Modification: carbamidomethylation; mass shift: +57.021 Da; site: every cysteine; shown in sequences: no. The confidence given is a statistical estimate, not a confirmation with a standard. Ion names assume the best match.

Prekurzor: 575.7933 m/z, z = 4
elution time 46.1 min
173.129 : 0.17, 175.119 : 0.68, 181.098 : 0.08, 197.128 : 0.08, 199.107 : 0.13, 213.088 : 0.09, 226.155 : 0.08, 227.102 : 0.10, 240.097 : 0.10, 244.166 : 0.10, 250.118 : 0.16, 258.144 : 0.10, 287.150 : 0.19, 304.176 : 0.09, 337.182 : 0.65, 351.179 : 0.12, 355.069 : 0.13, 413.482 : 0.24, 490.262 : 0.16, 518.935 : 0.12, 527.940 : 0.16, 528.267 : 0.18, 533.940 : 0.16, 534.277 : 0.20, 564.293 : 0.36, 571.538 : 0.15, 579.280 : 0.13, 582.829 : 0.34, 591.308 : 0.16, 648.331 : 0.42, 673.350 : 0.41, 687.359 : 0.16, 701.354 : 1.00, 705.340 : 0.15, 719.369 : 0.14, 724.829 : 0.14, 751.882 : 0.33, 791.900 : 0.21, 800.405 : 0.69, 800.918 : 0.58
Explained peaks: y(1) = 175.119, internal PT-H2O = 181.098, internal PT = 199.107, internal PE = 227.102, b(2)-NH3 = 287.150, b(2) = 304.176, b(5)++ = 351.179, y(4) = 490.262, b(13)+++ = 527.940, y(15)+++ = 533.940, y(15)+++ iso1 = 534.277, b(4) = 564.293, p-NH3++++ = 571.538, y(5) = 591.308, y(6) = 648.331, y(13)++ = 687.359, b(5) = 701.354, y(7) = 719.369, y(14)++ = 751.882, y(15)-NH3++ = 791.900, y(15)++ = 800.405
Proposed peptide: FRPYHPEQRPTTAAGTSLDR (confident, 99%)
Theoretical neutral mass: 2299.1458 Da
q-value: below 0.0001
From protein: Glypican-4 (Gpc4, P51655)
Protein's organism: Mus musculus
Precursor neutral mass: 2299.144 Da
Order taken from the database: F1-R2, P3-Y4, Q8-A13, S17-D19

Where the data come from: The sample originates from Mus musculus. The sample: strain: conditionally immortalized mouse podocyte line; material: differentiated podocytes (cultured cells); treatment: dasatinib; dose: 2 µM; time: 1 h treatment; extract: phosphotyrosine immunoprecipitation, in-gel trypsin digest. Digestion: trypsin. The spectra were recorded on Q Exactive.